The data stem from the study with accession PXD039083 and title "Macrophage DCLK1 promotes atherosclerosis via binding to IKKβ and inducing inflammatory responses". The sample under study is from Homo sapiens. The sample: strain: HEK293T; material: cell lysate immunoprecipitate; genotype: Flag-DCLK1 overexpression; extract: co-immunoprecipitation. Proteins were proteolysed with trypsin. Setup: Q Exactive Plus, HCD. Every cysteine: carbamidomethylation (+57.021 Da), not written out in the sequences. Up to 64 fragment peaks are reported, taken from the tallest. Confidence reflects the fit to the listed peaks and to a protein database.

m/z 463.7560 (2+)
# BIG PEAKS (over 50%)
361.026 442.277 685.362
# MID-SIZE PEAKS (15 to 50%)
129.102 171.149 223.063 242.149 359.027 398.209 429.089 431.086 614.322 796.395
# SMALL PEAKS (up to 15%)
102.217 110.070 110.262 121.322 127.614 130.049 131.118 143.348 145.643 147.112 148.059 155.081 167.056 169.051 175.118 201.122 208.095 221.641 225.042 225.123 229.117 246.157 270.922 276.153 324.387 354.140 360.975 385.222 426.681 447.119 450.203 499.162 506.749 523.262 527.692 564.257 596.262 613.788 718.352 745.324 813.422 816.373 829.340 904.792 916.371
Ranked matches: {"IQAGDPVAR": "99%"}
Elemental formula: C39H67N13O13; Precursor error: -0.7 ppm; Intensity explained: 41%; Backbone bonds with an ion: 6 of 8; Protein: DNA-directed RNA polymerases I, II, and III subunit RPABC1 (POLR2E, P19388); Species: Homo sapiens; Order taken from the database: G4-D5, P6-V7
Marked peaks:
y1 +R 175.118
y2 +A 246.157
y4 +PV 442.277
y4^2+ 221.641
y6 +GD 614.322
y7 +A 685.362
y8 +Q 813.422
b2 +IQ 242.149
y8-NH3 796.395
y8-H2O^2+ 398.209
b2-NH3 225.123